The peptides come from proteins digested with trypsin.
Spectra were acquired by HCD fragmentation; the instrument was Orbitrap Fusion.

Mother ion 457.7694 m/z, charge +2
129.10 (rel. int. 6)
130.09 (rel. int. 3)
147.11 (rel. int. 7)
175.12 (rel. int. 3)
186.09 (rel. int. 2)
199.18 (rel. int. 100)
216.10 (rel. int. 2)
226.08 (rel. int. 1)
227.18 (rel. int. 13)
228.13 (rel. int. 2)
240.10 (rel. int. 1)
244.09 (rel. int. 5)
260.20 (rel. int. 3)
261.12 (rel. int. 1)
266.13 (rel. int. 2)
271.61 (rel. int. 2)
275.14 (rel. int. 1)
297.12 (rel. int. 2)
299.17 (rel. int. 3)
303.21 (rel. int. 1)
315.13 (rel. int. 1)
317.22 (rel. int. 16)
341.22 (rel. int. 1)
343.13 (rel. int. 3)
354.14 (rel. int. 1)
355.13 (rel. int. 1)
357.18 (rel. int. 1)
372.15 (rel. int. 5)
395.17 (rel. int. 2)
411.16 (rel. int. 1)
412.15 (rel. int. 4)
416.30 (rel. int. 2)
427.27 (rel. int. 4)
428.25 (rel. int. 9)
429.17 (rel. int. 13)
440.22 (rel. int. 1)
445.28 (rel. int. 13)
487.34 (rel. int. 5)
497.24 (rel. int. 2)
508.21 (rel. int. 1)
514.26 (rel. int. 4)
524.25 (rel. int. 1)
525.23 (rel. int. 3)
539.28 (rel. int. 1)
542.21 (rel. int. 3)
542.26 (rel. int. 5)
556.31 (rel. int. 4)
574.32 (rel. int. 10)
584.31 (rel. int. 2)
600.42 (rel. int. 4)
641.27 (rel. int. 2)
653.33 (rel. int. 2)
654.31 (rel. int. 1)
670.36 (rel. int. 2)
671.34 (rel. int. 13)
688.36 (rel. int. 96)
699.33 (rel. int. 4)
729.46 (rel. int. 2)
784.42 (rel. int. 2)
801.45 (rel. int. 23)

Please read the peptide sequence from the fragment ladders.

The uncharged mass of the precursor at m/z 457.7694 (2+) is 913.524 Da.

Reading the y ions from the C-terminus, with water plus a proton (19.018) as the start:
y1 147.11: +128.09 = K
y2 260.20: +113.09 = L/I
y3 317.22: +57.02 = G
y4 445.28: +128.06 = Q
y5 574.32: +129.04 = E
y6 688.36: +114.04 = N
y7 801.45: +113.09 = L/I
MH+ - last y ion: 113.08 = L/I

In the b series, reading runs from the N-terminus and begins at a proton (1.007):
b2 227.18: +226.17 = a mass that would fit L/I + L/I
b3 341.22: +114.04 = N

LINEQGLK matches; calculated mass 913.523 Da. The masses do not tell L from I, so that choice is not read from the ladders.

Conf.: 0.99
Assignments: 199.18 is a2, 688.36 is y6, 801.45 is y7, 317.22 is y3, 227.18 is b2, 671.34 is y6-NH3, 445.28 is y4, 429.17 is internal NEQG, 574.32 is y5, 428.25 is y4-NH3, 147.11 is y1, 129.10 is y1-H2O, 244.09 is internal NE, 372.15 is internal NEQ, 427.27 is y4-H2O, 556.31 is y5-H2O, 130.09 is y1-NH3, 260.20 is y2, 299.17 is internal QGL, 784.42 is y7-NH3, 228.13 is internal IN, 670.36 is y6-H2O, 186.09 is internal QG, 216.10 is internal NE-CO, 297.12 is internal EQG-H2O, 341.22 is b3, 226.08 is internal NE-H2O, 315.13 is internal EQG, 357.18 is internal INE, 354.14 is internal NEQ-H2O
Apparently also in the isolation window: HQEM(+15.99)VELAIKR, charge 3, m/z 457.25; its peaks: 175.12 is y1, 266.13 is b2, 303.21 is y2, 395.17 is b3, 416.30 is y3, 487.34 is y4, 542.21 is b4, 600.42 is y5, 641.27 is b5, 729.46 is y6